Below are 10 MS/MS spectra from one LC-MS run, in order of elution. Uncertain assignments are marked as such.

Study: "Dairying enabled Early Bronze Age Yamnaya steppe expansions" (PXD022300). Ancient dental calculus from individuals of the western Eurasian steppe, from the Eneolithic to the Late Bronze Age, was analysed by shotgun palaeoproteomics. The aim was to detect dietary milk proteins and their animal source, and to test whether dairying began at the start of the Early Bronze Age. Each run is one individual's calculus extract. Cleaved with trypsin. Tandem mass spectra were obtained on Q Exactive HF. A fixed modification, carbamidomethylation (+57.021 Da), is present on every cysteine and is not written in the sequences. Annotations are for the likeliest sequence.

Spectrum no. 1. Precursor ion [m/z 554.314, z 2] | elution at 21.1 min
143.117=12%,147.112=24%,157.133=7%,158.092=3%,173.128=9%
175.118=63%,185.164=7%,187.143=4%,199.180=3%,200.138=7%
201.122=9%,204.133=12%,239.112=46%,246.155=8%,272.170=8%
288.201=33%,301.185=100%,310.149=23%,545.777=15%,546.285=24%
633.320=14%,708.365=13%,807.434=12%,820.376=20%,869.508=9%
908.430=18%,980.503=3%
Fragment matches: 147.112 y1 +K; 204.133 y2 +G; 301.185 y3 +P; 869.508 y9; 239.112 b2 +TH; 310.149 b3 +A; 708.365 b7; 807.434 b8 +V
Best match: THAIGQ(+0.98)VVPGK
Chance of being right: 95%
Cleavages seen: 6 of 10 | Residues the ladder does not order: T1-H2, I4-V7

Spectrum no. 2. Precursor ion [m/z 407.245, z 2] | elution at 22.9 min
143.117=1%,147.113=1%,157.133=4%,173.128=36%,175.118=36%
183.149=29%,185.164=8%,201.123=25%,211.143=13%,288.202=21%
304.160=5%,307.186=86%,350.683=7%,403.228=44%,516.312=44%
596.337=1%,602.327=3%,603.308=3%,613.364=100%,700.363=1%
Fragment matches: 175.118 y1 +R; 304.160 y2 +E; 403.228 y3 +V; 516.312 y4 +L; 613.364 y5 +P; 307.186 y5 2+; 201.123 b2 +SL; 596.337 y5-NH3; 173.128 a2; 183.149 int(LP-CO); 211.143 int(LP)
Best match: SLPLVER
Chance of being right: 85%
Cleavages seen: 5 of 6 | Residues the ladder does not order: S1-L2

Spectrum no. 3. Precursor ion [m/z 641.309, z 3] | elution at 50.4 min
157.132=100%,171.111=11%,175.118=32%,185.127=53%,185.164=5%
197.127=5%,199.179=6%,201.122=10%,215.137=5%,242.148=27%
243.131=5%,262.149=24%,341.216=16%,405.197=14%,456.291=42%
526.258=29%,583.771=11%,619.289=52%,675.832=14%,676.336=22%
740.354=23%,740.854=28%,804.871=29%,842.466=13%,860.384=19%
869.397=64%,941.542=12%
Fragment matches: 175.118 y1 +R; 262.149 y2 +S; 405.197 y6 2+; 526.258 y8 2+ +LE; 583.771 y9 2+ +N(+0.98); 619.289 y10 2+ +A; 675.832 y11 2+ +L; 740.354 y12 2+ +E; 804.871 y13 2+ +E; 869.397 y14 2+ +E; 185.127 b2 +AI; 860.384 y14-H2O 2+; 157.132 a2; 215.137 int(IE-CO); 243.131 int(IE); 676.336 y11 2+ 13C; 740.854 y12 2+ 13C
Best match: AIEEELAN(+0.98)LEDRFESR
Chance of being right: 98%
Cleavages seen: 10 of 15 | Residues the ladder does not order: A1-I2, L9-E10, D11-E14

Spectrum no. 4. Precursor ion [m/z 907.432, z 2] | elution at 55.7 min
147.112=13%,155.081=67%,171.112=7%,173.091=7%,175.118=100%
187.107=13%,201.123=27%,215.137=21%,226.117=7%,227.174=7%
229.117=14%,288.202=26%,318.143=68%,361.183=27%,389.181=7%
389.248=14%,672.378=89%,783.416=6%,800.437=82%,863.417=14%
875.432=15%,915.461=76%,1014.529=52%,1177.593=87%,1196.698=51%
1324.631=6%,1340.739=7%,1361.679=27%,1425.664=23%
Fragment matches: 175.118 y1 +R; 288.202 y2 +I; 389.248 y3 +T; 672.378 y5 +PW; 800.437 y6 +Q; 915.461 y7 +N(+0.98); 1014.529 y8 +V; 1177.593 y9 +Y; 1324.631 y10 +M(+15.99); 1425.664 y11 +T; 155.081 b2 +GP; 318.143 b3 +Y; 389.181 b4 +A; 783.416 y6-NH3; 1361.679 y11-CH4SO; 361.183 a4; 875.432 precursor-CH4SO 2+; 173.091 int(AT); 215.137 int(TI); 226.117 int(QP)
Best match: GPYATM(+15.99)YVN(+0.98)QPWTIR
Chance of being right: 98%
Cleavages seen: 12 of 14 | Residues the ladder does not order: G1-P2, P11-W12

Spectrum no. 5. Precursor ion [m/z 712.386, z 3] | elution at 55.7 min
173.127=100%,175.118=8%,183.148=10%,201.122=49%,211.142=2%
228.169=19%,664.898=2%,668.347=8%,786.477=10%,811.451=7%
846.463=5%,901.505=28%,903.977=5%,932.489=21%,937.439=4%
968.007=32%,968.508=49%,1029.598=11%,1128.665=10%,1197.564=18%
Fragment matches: 175.118 y1 +R; 786.477 y8; 901.505 y9 +N(+0.98); 1029.598 y10 +K; 1128.665 y11 +V; 664.898 y13 2+ +TV; 846.463 y16 2+ +AEY; 903.977 y17 2+ +N(+0.98); 932.489 y18 2+ +G; 968.007 y19 2+ +A; 201.122 b2 +SL; 173.127 a2; 228.169 int(VK); 968.508 y19 2+ 13C
Best match: SLAGN(+0.98)AEYTVVKN(+0.98)TLAAIAAR
Chance of being right: 98%
Cleavages seen: 10 of 20 | Residues the ladder does not order: S1-L2, A6-Y8, T9-V10, T14-A20

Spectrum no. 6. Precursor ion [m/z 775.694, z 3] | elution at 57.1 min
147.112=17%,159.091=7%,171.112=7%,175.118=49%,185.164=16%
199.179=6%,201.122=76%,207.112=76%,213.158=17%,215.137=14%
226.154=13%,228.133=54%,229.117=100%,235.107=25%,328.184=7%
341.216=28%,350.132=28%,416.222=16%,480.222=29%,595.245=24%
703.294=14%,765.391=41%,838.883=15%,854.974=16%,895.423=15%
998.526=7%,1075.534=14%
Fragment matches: 175.118 y1 +R; 480.222 y4 +SM(+15.99)A; 595.245 y5 +D; 838.883 y13 2+; 895.423 y14 2+ +I; 235.107 b2 +YA; 350.132 b3 +D; 416.222 y4-CH4SO; 207.112 a2; 159.091 imm W
Best match: YADWIEYREN(+0.98)YLIDSM(+15.99)AR
Chance of being right: 75%
Runners-up: YADWIEYRENYLIDSM(+15.99)AR via the M+1 peak (5%)
Either deamidation, or the instrument picked a heavier isotope.

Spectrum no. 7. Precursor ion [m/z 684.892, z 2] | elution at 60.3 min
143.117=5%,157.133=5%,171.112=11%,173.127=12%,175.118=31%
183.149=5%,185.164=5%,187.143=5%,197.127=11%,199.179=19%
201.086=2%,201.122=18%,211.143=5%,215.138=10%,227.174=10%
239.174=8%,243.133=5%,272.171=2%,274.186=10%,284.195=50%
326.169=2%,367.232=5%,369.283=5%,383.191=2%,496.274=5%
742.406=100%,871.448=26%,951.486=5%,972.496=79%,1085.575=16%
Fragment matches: 175.118 y1 +R; 274.186 y2 +V; 742.406 y6; 871.448 y7 +E; 972.496 y8 +T; 1085.575 y9 +L; 171.112 b2 +LG; 284.195 b3 +L; 143.117 a2; 183.149 int(PI-CO); 187.143 int(LT-CO); 197.127 int(LT-H2O); 199.179 int(LL-CO); 211.143 int(PI); 215.138 int(LT); 227.174 int(LL); 243.133 int(IE)
Best match: LGLLTEPIEQ(+0.98)VR
Chance of being right: 95%
Cleavages seen: 7 of 11 | Residues the ladder does not order: L1-G2, P7-Q10

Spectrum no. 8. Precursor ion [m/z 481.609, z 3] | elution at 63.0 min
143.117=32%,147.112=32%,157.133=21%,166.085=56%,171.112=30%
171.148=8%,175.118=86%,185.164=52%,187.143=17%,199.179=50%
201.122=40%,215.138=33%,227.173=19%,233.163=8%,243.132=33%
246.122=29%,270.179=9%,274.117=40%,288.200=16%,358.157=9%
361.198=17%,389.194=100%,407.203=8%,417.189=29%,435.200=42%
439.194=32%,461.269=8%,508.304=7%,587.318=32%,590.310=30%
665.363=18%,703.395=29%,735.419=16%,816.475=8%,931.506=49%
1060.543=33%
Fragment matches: 147.112 y1 +K; 461.269 y4 +KAD; 590.310 y5 +E; 703.395 y6 +L; 816.475 y7 +L; 931.506 y8 +N(+0.98); 1060.543 y9 +E; 587.318 y10 2+ +I; 665.363 y12 2+ +GV; 171.112 b2 +IG; 270.179 b3 +V; 143.117 a2; 358.157 int(IEN(+0.98))
Best match: IGVIEN(+0.98)LLEKADK
Chance of being right: 99%
Cleavages seen: 10 of 12 | Residues the ladder does not order: K10-D12

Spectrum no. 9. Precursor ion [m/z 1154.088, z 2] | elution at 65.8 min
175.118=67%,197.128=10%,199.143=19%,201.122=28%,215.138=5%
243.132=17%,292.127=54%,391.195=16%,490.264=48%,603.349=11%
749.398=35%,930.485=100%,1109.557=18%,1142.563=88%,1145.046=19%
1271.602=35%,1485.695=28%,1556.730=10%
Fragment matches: 175.118 y1 +R; 930.485 y8; 1142.563 y10 +PD; 1271.602 y11 +E; 1485.695 y13 +DV; 1556.730 y14 +A; 199.143 b2 +VV; 490.264 b4 +YQ; 603.349 b5 +I; 197.128 int(IT-H2O); 201.122 int(TV); 215.138 int(IT); 292.127 int(YQ); 391.195 int(VYQ)
Best match: VVYQIFADVEPDPDITTVER via the M+1 peak
Chance of being right: 90%
Cleavages seen: 9 of 19 | Residues the ladder does not order: Y3-Q4, D8-V9, P11-D12, P13-E19

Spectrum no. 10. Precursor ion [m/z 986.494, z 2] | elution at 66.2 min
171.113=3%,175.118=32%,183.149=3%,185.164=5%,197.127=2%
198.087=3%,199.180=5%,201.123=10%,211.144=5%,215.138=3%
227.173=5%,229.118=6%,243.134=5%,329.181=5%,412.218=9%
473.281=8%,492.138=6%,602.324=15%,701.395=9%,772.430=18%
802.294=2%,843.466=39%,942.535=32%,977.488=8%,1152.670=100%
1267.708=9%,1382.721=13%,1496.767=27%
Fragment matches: 175.118 y1 +R; 473.281 y5; 602.324 y6 +E; 701.395 y7 +V; 772.430 y8 +A; 843.466 y9 +A; 942.535 y10 +V; 1152.670 y12 +PL; 1267.708 y13 +D; 1382.721 y14 +N(+0.98); 1496.767 y16 +GG; 329.181 b4; 198.087 b3-H2O; 412.218 b5-CH4SO; 802.294 b9-H2O; 977.488 precursor-H2O 2+; 171.113 int(GL); 183.149 int(PL-CO); 201.123 int(VE-CO); 211.144 int(PL); 229.118 int(VE)
Best match: GTGLM(+15.99)GGN(+0.98)DPLVAAVEAAGVR
Chance of being right: 90%
Cleavages seen: 12 of 20 | Residues the ladder does not order: G1-L4, P10-L11, A17-V20